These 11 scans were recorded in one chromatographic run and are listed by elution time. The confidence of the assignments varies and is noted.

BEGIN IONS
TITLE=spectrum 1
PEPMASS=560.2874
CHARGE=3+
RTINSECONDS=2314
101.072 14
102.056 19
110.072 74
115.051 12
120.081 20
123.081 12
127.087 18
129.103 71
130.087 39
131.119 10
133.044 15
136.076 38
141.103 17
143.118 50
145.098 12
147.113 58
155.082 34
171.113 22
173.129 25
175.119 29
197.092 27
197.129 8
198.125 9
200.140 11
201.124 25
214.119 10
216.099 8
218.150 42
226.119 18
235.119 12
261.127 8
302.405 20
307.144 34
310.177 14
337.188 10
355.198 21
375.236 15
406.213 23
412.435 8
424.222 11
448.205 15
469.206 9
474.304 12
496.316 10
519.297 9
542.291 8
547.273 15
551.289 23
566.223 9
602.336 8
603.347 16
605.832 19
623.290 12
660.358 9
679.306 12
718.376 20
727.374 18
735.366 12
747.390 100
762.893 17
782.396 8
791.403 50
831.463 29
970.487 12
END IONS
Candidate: PGAAGDHK[GG]LDEVSIR
ID confidence: very strong
Peaks accounted for: {"y1": 175.119, "y3": 375.236, "y4": 474.304, "y5": 603.347, "y6": 718.376, "y7": 831.463, "y9++": 605.832, "y12++": 727.374, "y13++": 762.893, "y14++": 791.403, "b2": 155.082, "b3": 226.119, "b6": 469.206, "y14-H2O++": 782.396, "a2": 127.087, "a3": 198.125, "Imm-E": 102.056, "Imm-H": 110.072}

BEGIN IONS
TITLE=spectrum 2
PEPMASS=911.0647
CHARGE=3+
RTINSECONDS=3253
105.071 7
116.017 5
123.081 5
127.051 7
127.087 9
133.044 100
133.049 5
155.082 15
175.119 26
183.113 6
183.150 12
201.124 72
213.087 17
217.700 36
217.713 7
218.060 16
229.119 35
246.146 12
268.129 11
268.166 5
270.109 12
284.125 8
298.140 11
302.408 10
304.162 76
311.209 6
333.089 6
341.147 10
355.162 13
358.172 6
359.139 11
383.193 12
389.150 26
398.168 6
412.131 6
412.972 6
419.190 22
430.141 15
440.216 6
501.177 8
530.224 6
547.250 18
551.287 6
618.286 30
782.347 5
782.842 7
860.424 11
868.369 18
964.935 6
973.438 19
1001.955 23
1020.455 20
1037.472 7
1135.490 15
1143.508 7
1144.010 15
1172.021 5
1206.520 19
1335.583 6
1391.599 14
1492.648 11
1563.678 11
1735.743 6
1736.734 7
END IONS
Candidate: DLC[Carbamidomethyl]GPDAGPIGN[Deamidated]ATGQADC[Carbamidomethyl]K[GG]AQDER
ID confidence: strong
Peaks accounted for: {"y1": 175.119, "y2": 304.162, "y3": 419.190, "y4": 547.250, "y5": 618.286, "y6": 860.424, "y7": 1020.455, "y8": 1135.490, "y9": 1206.520, "y11": 1391.599, "y12": 1492.648, "y13": 1563.678, "y13++": 782.347, "y15": 1735.743, "y15++": 868.369, "y17++": 973.438, "y18++": 1001.955, "y19++": 1037.472, "y21++": 1143.508, "y22++": 1172.021, "b2": 229.119, "b3": 389.150, "y4-NH3": 530.224, "y17-NH3++": 964.935, "a2": 201.124, "internal-GP-CO": 127.087, "internal-GP": 155.082, "internal-PD": 213.087, "internal-C[Carbamidomethyl]G": 218.060, "internal-GPI": 268.166, "internal-GPD": 270.109, "internal-PDA": 284.125, "internal-GPDA": 341.147, "internal-ATGQ": 358.172, "internal-PIGN[Deamidated]": 383.193, "internal-C[Carbamidomethyl]GPD": 430.141, "internal-PDAGPI": 551.287, "Imm-C(cam)": 133.044, "y13++ 13C": 782.842, "y21++ 13C": 1144.010, "y15 13C": 1736.734}

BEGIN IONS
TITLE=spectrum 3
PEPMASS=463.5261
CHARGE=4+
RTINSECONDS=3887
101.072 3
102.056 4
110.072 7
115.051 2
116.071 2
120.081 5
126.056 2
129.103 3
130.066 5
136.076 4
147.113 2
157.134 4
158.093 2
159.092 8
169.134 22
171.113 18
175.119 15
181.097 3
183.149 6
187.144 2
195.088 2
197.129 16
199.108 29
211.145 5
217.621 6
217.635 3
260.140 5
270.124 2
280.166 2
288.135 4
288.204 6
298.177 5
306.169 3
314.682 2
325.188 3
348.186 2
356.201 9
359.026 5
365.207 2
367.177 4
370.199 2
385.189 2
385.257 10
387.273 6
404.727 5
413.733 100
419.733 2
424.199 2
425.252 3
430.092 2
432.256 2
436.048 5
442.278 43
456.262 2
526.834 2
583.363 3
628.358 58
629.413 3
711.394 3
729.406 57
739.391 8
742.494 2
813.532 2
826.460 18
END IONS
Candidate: IPLNTEQK[GG]ALK[GG]VLR
ID confidence: very weak
Peaks accounted for: {"y1": 175.119, "y2": 288.204, "y3": 387.273, "y4": 629.413, "y5": 742.494, "y6": 813.532, "b2": 211.145, "y1-NH3": 158.093, "a2": 183.149, "Imm-Q": 101.072, "Imm-E": 102.056}

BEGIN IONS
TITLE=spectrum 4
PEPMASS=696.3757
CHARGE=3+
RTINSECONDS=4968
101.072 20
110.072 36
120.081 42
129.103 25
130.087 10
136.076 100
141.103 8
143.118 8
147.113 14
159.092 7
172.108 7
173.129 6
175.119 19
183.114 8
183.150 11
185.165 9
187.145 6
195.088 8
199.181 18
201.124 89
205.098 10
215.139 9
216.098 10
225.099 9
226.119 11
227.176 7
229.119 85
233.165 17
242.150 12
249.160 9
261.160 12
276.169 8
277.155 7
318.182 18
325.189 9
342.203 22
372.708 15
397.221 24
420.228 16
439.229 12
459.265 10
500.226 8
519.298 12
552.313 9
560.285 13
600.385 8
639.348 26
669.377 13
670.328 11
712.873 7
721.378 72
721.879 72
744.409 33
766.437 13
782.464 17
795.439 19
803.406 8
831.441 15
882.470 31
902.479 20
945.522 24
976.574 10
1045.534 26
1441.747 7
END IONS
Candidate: DLLFGVPGK[GG]YSGVSLYTR with an M+1 precursor
ID confidence: very strong
Peaks accounted for: {"y1": 175.119, "y2": 276.169, "y3": 439.229, "y4": 552.313, "y5": 639.348, "y7": 795.439, "y8": 882.470, "y9": 1045.534, "y12": 1441.747, "y12++": 721.378, "b2": 229.119, "b3": 342.203, "a2": 201.124, "internal-LL-CO": 199.181, "internal-FG": 205.098, "internal-LL": 227.176, "internal-LF-CO": 233.165, "internal-LY-CO": 249.160, "internal-LF": 261.160, "internal-LY": 277.155, "internal-LFG": 318.182, "internal-PGK[GG]": 397.221, "internal-PGK[GG]Y": 560.285, "Imm-F": 120.081, "Imm-Y": 136.076, "y12++ 13C": 721.879}

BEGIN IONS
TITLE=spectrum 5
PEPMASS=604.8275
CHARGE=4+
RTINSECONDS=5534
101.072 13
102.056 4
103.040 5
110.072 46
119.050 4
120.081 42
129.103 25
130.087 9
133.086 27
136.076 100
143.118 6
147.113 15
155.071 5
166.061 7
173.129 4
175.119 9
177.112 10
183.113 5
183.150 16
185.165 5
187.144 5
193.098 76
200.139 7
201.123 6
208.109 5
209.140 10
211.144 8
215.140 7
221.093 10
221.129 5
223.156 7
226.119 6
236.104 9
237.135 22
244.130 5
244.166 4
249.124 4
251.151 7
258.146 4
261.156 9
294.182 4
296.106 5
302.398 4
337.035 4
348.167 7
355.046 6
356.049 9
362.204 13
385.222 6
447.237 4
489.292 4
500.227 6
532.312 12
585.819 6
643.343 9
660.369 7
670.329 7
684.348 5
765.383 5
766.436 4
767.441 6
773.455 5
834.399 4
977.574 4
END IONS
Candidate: GYQVHVLTFTVHM[Oxidation]LLQGLTNK with an M+1 precursor
ID confidence: very strong
Peaks accounted for: {"y1": 147.113, "y2": 261.156, "y3": 362.204, "y5": 532.312, "y6": 660.369, "y7": 773.455, "y10++": 585.819, "b2": 221.093, "b6": 684.348, "b13++": 765.383, "y1-H2O": 129.103, "y1-NH3": 130.087, "y2-NH3": 244.130, "y5-NH3++": 258.146, "y6-NH3": 643.343, "a2": 193.098, "internal-TV-CO": 173.129, "internal-TV-H2O": 183.113, "internal-LT-CO": 187.144, "internal-TV": 201.123, "internal-VH-CO": 209.140, "internal-LT": 215.140, "internal-TF-CO": 221.129, "internal-VH": 237.135, "internal-TF": 249.124, "Imm-Q": 101.072, "Imm-H": 110.072, "Imm-F": 120.081, "Imm-Y": 136.076}

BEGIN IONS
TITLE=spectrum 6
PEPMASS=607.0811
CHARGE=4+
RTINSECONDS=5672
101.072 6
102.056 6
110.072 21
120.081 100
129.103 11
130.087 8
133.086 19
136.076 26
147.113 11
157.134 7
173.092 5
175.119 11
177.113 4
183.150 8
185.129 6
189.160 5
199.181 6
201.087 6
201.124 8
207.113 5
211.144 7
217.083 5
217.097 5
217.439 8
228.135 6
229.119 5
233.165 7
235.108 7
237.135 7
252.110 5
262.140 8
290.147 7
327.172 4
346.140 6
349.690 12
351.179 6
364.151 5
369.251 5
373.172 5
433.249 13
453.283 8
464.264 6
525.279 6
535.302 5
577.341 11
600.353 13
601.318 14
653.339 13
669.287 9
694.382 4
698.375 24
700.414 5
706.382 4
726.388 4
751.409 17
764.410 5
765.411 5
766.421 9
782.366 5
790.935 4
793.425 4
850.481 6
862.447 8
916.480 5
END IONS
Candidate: K[GG]PLFFDLALNHVAFPPLEDK
ID confidence: strong
Peaks accounted for: {"y1": 147.113, "y2": 262.140, "y5": 601.318, "y6": 698.375, "y6++": 349.690, "y8": 916.480, "b3": 453.283, "b4": 600.353, "b6": 862.447, "b13++": 790.935, "y1-H2O": 129.103, "y1-NH3": 130.087, "y3-H2O": 373.172, "internal-NHV": 351.179, "internal-LNHV": 464.264, "Imm-E": 102.056, "Imm-H": 110.072, "Imm-F": 120.081}

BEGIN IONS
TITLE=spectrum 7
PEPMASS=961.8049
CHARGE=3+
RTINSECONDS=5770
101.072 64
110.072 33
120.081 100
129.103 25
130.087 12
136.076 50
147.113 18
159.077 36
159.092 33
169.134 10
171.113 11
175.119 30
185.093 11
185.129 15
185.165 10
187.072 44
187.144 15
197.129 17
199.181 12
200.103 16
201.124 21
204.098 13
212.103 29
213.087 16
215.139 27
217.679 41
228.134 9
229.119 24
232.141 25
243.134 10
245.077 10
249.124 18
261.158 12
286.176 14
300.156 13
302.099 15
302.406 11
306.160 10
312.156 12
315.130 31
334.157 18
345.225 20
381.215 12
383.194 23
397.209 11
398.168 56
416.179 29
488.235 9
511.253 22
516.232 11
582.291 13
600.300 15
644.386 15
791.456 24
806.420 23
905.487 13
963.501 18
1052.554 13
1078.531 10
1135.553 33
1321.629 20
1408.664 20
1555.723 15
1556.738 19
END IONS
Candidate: DAQTLALTDEGLVFSWGDGDFGK[GG]LGR with an M+1 precursor
ID confidence: very strong
Peaks accounted for: {"y1": 175.119, "y2": 232.141, "y3": 345.225, "y5": 644.386, "y6": 791.456, "y8": 963.501, "y9": 1078.531, "y10": 1135.553, "y11": 1321.629, "y12": 1408.664, "y13": 1555.723, "b2": 187.072, "b3": 315.130, "b4": 416.179, "b6": 600.300, "b4-H2O": 398.168, "b5-H2O": 511.253, "b6-H2O": 582.291, "a2": 159.077, "internal-GL": 171.113, "internal-LA": 185.129, "internal-TL-CO": 187.144, "internal-TL-H2O": 197.129, "internal-AQ": 200.103, "internal-TL": 215.139, "internal-DE": 245.077, "internal-TLA": 286.176, "internal-EGL": 300.156, "internal-DEG": 302.099, "Imm-Q": 101.072, "Imm-F": 120.081, "Imm-W": 159.092, "y13 13C": 1556.738}

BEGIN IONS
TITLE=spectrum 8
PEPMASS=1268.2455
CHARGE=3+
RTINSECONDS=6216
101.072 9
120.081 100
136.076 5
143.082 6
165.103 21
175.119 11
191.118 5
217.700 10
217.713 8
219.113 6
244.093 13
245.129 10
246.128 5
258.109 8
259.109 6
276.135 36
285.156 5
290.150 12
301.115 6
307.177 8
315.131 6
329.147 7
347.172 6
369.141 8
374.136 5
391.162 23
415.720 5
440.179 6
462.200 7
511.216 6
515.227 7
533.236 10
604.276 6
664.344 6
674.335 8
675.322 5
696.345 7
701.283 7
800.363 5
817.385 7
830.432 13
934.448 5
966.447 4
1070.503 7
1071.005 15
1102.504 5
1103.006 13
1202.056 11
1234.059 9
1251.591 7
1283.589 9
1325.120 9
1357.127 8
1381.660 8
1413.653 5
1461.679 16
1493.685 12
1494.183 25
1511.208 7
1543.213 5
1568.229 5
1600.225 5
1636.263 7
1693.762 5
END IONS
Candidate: AAFQDANVC[Carbamidomethyl]LFVFDC[Carbamidomethyl]IYFN[Deamidated]DVSLM[Oxidation]DRPLC[Carbamidomethyl]ER
ID confidence: strong
Peaks accounted for: {"y1": 175.119, "y5": 674.335, "y6": 830.432, "y6++": 415.720, "y11++": 696.345, "y15++": 966.447, "y17++": 1103.006, "y19++": 1234.059, "y20++": 1283.589, "y21++": 1357.127, "y22++": 1413.653, "y23++": 1493.685, "y24++": 1543.213, "y25++": 1600.225, "b2": 143.082, "b3": 290.150, "b5": 533.236, "b6": 604.276, "b8": 817.385, "y11-CH4SO++": 664.344, "y17-CH4SO++": 1071.005, "y21-CH4SO++": 1325.120, "y22-CH4SO++": 1381.660, "y23-CH4SO++": 1461.679, "y24-CH4SO++": 1511.208, "y25-CH4SO++": 1568.229, "b5-H2O": 515.227, "b7-NH3": 701.283, "b8-NH3": 800.363, "internal-AF-CO": 191.118, "internal-AF": 219.113, "internal-QD": 244.093, "internal-FQ": 276.135, "internal-ANV": 285.156, "internal-DAN": 301.115, "internal-QDA": 315.131, "internal-AFQ": 347.172, "internal-FQD": 391.162, "internal-AFQD": 462.200, "Imm-Q": 101.072, "Imm-F": 120.081, "Imm-Y": 136.076, "y23++ 13C": 1494.183}

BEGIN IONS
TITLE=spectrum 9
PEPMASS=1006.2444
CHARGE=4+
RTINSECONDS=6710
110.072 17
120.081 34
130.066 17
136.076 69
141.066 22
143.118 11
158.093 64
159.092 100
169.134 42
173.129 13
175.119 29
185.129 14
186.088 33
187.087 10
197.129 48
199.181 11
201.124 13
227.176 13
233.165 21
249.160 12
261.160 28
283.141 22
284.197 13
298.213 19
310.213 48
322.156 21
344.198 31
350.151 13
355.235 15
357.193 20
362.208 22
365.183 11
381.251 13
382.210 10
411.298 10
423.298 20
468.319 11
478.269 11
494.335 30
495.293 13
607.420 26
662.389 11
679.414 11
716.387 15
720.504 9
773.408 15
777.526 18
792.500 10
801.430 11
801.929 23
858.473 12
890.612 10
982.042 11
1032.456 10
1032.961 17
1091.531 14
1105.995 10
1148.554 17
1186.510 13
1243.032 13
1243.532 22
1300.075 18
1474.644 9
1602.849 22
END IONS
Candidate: NAPVLLALLGIWYINC[Carbamidomethyl]FGC[Carbamidomethyl]ETH[Carbamidomethyl]AM[Oxidation]LPYDQYLHR
ID confidence: very weak
Close rivals: NAPVLLALLGIWYINC[Carbamidomethyl]FGC[Carbamidomethyl]ETHAM[Oxidation]LPYDQYLH[Carbamidomethyl]R, very weak
Positional isomers that this scan does not fully resolve.
Peaks accounted for (best match): {"y1": 175.119, "y5": 716.387, "y8": 1091.531, "y16++": 1032.456, "y17++": 1105.995, "y19++": 1243.032, "b2": 186.088, "b3": 283.141, "b4": 382.210, "b5": 495.293, "b7": 679.414, "b8": 792.500, "b4-NH3": 365.183, "b5-NH3": 478.269, "b7-NH3": 662.389, "a2": 158.093, "internal-LLG": 284.197, "internal-LLA": 298.213, "internal-PVL": 310.213, "internal-ALLG": 355.235, "internal-GIW": 357.193, "internal-APVL": 381.251, "internal-LLAL": 411.298, "internal-PVLL": 423.298, "internal-PVLLA": 494.335, "internal-PVLLAL": 607.420, "Imm-H": 110.072, "Imm-F": 120.081, "Imm-Y": 136.076, "Imm-W": 159.092, "y16++ 13C": 1032.961, "y19++ 13C": 1243.532}

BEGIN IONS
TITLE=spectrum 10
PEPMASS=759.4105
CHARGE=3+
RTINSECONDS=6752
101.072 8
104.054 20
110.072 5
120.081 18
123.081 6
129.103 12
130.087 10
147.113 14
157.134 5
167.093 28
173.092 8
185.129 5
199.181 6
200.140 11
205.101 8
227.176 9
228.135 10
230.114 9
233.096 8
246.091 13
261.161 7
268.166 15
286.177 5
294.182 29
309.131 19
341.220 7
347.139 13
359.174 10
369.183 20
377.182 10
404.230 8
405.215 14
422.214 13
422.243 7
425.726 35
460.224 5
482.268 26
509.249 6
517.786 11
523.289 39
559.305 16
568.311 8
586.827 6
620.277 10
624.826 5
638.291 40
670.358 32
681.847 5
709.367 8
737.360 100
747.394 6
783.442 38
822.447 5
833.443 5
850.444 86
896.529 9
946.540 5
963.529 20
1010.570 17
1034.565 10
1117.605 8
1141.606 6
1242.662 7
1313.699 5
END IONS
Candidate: H[Carbamidomethyl]NLSEVLLATMNILFTQFK
ID confidence: weak
Close rivals: [Carbamidomethyl]-HNLSEVLLATMNILFTQFK, very weak
Positional isomers that this scan does not fully resolve.
Peaks accounted for (best match): {"y1": 147.113, "y2": 294.182, "y3": 422.243, "y4": 523.289, "y5": 670.358, "y6": 783.442, "y7": 896.529, "y8": 1010.570, "y9": 1141.606, "y10": 1242.662, "y11": 1313.699, "b2": 309.131, "b3": 422.214, "b4": 509.249, "b5": 638.291, "b6": 737.360, "b6++": 369.183, "b7": 850.444, "b7++": 425.726, "b8": 963.529, "b8++": 482.268, "b9": 1034.565, "b9++": 517.786, "b10++": 568.311, "b13++": 747.394, "y1-H2O": 129.103, "y1-NH3": 130.087, "y3-H2O": 404.230, "y3-NH3": 405.215, "b5-H2O": 620.277, "b10-H2O": 1117.605, "b10-H2O++": 559.305, "b11-H2O++": 624.826, "b12-H2O++": 681.847, "a1": 167.093, "a6": 709.367, "a7": 822.447, "internal-LA-CO": 157.134, "internal-AT": 173.092, "internal-LA": 185.129, "internal-LL-CO": 199.181, "internal-NL-CO": 200.140, "internal-TM-CO": 205.101, "internal-LL": 227.176, "internal-NL": 228.135, "internal-TQ": 230.114, "internal-TM": 233.096, "internal-MN": 246.091, "internal-LF": 261.161, "internal-LAT-H2O": 268.166, "internal-LAT": 286.177, "internal-NIL": 341.220, "internal-TMN": 347.139, "internal-MNI": 359.174, "internal-FTQ": 377.182, "internal-TMNI": 460.224, "Imm-Q": 101.072, "Imm-M": 104.054, "Imm-H": 110.072, "Imm-F": 120.081}

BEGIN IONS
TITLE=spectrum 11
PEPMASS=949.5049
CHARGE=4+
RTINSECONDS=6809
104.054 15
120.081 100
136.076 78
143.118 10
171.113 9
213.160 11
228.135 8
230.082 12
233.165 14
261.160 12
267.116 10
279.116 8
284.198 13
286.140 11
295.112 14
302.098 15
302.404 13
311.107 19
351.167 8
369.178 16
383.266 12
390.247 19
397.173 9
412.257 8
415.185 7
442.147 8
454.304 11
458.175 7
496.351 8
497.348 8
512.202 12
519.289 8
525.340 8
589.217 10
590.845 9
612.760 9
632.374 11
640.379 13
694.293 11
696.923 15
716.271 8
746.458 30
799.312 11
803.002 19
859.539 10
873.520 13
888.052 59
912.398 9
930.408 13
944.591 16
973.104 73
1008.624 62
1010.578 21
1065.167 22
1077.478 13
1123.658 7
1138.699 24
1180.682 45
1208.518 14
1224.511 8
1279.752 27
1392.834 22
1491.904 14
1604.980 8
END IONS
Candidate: EDGLDGETIFM[Oxidation]YMFLAGLGLLVIVGLHQLLESRK with an M+1 precursor
ID confidence: strong
Close rivals: EDGLDGETIFMYM[Oxidation]FLAGLGLLVIVGLHQLLESRK with an M+1 precursor, very weak
Positional isomers that this scan does not fully resolve.
Peaks accounted for (best match): {"y3": 390.247, "y4": 519.289, "y5": 632.374, "y7": 873.520, "y8": 1010.578, "y9": 1123.658, "y10": 1180.682, "y10++": 590.845, "y11": 1279.752, "y11++": 640.379, "y12": 1392.834, "y12++": 696.923, "y13": 1491.904, "y13++": 746.458, "y14": 1604.980, "y14++": 803.002, "y15++": 859.539, "y16++": 888.052, "y17++": 944.591, "y18++": 973.104, "y19++": 1008.624, "y20++": 1065.167, "y21++": 1138.699, "b3": 302.098, "b4": 415.185, "b7": 716.271, "b9": 930.408, "b10": 1077.478, "b11": 1224.511, "b4-H2O": 397.173, "b5-H2O": 512.202, "b8-H2O": 799.312, "b9-H2O": 912.398, "internal-GL-CO": 143.118, "internal-GL": 171.113, "internal-LV": 213.160, "internal-GLG": 228.135, "internal-IF-CO": 233.165, "internal-IF": 261.160, "internal-FM[Oxidation]-CO": 267.116, "internal-MF": 279.116, "internal-LGL": 284.198, "internal-DGL": 286.140, "internal-FM[Oxidation]": 295.112, "internal-M[Oxidation]Y": 311.107, "internal-GLLV": 383.266, "internal-M[Oxidation]YM": 442.147, "internal-FM[Oxidation]Y": 458.175, "internal-FM[Oxidation]YM": 589.217, "Imm-M": 104.054, "Imm-F": 120.081, "Imm-Y": 136.076}

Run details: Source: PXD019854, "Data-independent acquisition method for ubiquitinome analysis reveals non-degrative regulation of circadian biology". Taxon: Homo sapiens. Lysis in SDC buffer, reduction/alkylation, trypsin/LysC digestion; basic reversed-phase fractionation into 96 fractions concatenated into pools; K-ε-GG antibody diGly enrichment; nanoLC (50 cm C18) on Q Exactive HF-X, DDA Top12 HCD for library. The sample: strain: U2OS; material: cells; treatment: MG132 (proteasome inhibitor); dose: 10 µM; time: 4 h; medium: DMEM with 10% fetal bovine serum; extract: diGly (K-ε-GG) antibody enrichment; fraction: pool P1. Enzymatic digestion was performed using trypsin. Fragmentation by HCD.